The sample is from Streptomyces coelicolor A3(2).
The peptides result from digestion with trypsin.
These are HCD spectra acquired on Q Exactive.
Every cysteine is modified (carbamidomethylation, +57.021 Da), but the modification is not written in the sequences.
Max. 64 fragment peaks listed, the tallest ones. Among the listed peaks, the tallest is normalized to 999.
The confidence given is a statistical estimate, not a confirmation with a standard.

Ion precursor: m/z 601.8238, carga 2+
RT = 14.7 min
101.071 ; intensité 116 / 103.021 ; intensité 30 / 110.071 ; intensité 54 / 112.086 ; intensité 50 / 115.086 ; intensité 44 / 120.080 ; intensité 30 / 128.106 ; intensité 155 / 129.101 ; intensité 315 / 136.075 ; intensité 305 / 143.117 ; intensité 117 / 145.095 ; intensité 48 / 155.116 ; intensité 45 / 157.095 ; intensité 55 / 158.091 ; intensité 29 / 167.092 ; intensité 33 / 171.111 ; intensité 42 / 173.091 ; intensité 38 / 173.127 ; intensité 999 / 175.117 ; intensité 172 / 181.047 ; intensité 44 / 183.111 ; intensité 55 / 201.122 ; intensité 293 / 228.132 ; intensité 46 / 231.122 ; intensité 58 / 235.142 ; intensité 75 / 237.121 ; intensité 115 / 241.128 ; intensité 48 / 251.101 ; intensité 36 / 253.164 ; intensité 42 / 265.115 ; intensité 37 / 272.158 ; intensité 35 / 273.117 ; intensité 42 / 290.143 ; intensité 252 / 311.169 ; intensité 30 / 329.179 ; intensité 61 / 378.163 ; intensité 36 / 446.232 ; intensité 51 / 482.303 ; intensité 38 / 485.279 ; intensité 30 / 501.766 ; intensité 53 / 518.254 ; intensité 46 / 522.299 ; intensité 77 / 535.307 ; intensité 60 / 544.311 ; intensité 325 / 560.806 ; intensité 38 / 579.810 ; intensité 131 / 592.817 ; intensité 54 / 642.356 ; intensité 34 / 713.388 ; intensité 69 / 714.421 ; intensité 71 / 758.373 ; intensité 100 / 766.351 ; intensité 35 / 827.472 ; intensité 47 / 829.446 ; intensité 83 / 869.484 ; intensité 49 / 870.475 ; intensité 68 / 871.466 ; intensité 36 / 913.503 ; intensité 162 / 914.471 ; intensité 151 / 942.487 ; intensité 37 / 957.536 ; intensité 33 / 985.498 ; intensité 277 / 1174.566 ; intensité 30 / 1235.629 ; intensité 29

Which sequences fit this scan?
1. TVAGVTRIDRD (confidence 99%)

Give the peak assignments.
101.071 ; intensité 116 [unassigned] / 103.021 ; intensité 30 [unassigned] / 110.071 ; intensité 54 [unassigned] / 112.086 ; intensité 50 [immonium R-NH3] / 115.086 ; intensité 44 [unassigned] / 120.080 ; intensité 30 [unassigned] / 128.106 ; intensité 155 [unassigned] / 129.101 ; intensité 315 [int. GV-CO] / 136.075 ; intensité 305 [unassigned] / 143.117 ; intensité 117 [int. VA-CO] / 145.095 ; intensité 48 [unassigned] / 155.116 ; intensité 45 [unassigned] / 157.095 ; intensité 55 [int. GV] / 158.091 ; intensité 29 [unassigned] / 167.092 ; intensité 33 [unassigned] / 171.111 ; intensité 42 [int. VA] / 173.091 ; intensité 38 [unassigned] / 173.127 ; intensité 999 [a2] / 175.117 ; intensité 172 [unassigned] / 181.047 ; intensité 44 [unassigned] / 183.111 ; intensité 55 [b2-H2O] / 201.122 ; intensité 293 [b2] / 228.132 ; intensité 46 [int. VAG] / 231.122 ; intensité 58 [unassigned] / 235.142 ; intensité 75 [unassigned] / 237.121 ; intensité 115 [unassigned] / 241.128 ; intensité 48 [unassigned] / 251.101 ; intensité 36 [unassigned] / 253.164 ; intensité 42 [unassigned] / 265.115 ; intensité 37 [unassigned] / 272.158 ; intensité 35 [b3] / 273.117 ; intensité 42 [y2-NH3] / 290.143 ; intensité 252 [y2] / 311.169 ; intensité 30 [b4-H2O] / 329.179 ; intensité 61 [b4] / 378.163 ; intensité 36 [unassigned] / 446.232 ; intensité 51 [unassigned] / 482.303 ; intensité 38 [unassigned] / 485.279 ; intensité 30 [unassigned] / 501.766 ; intensité 53 [y9 2+] / 518.254 ; intensité 46 [y4] / 522.299 ; intensité 77 [unassigned] / 535.307 ; intensité 60 [b10 2+] / 544.311 ; intensité 325 [unassigned] / 560.806 ; intensité 38 [unassigned] / 579.810 ; intensité 131 [unassigned] / 592.817 ; intensité 54 [parent-H2O 2+] / 642.356 ; intensité 34 [unassigned] / 713.388 ; intensité 69 [unassigned] / 714.421 ; intensité 71 [unassigned] / 758.373 ; intensité 100 [y6-NH3] / 766.351 ; intensité 35 [unassigned] / 827.472 ; intensité 47 [unassigned] / 829.446 ; intensité 83 [unassigned] / 869.484 ; intensité 49 [unassigned] / 870.475 ; intensité 68 [unassigned] / 871.466 ; intensité 36 [unassigned] / 913.503 ; intensité 162 [b9] / 914.471 ; intensité 151 [unassigned] / 942.487 ; intensité 37 [unassigned] / 957.536 ; intensité 33 [unassigned] / 985.498 ; intensité 277 [y9-NH3] / 1174.566 ; intensité 30 [unassigned] / 1235.629 ; intensité 29 [unassigned]

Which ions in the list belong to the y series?
y2, y4 and y9.

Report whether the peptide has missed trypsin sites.
2 missed, following R7 and R10.

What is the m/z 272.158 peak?
The ion b3 accounts for m/z 272.158: the first 3 residues (TVA), charge 1+.